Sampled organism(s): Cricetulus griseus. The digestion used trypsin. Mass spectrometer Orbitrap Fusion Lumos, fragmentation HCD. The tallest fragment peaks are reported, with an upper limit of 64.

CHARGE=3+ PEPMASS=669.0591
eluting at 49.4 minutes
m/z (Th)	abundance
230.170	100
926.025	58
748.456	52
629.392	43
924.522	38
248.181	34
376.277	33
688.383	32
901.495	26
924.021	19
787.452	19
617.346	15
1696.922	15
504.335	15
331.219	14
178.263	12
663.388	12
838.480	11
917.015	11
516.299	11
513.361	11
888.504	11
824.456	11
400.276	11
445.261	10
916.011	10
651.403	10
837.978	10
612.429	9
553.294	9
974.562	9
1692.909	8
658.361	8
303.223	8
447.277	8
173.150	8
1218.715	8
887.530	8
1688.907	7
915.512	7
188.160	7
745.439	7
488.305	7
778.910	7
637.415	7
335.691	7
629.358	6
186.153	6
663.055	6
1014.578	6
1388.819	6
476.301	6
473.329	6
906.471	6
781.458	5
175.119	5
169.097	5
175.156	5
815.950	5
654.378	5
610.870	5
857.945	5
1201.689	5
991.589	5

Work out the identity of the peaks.
376.28 = y1 +K[TMT6plex], 504.34 = y2 +Q, 651.40 = y3 +F, 748.46 = y4 +P, 991.59 = y6 +SR, 1218.72 = y8 +NI, 1388.82 = y10 +AV, 745.44 = y11^2 +T, 837.98 = y13^2 +NA, 331.22 = b1 +[TMT6plex]-T, 445.26 = b2 +N, 516.30 = b3 +A, 617.35 = b4 +T, 688.38 = b5 +A, 787.45 = b6 +V, 901.50 = b7 +N, 1014.58 = b8 +I, 629.36 = b10^2 +SR, 887.53 = y5-NH3, 974.56 = y6-NH3, 1201.69 = y8-NH3, 303.22 = a1, 488.31 = a3, 663.06 = precursor-H2O^3, 663.39 = precursor-NH3^3, 230.17 = tag ion, 838.48 = y13^2 iso1

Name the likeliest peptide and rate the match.
[TMT6plex]-TNATAVNISRPFQK[TMT6plex]
How sure: very high, 99%
Lower-ranked matches: n/a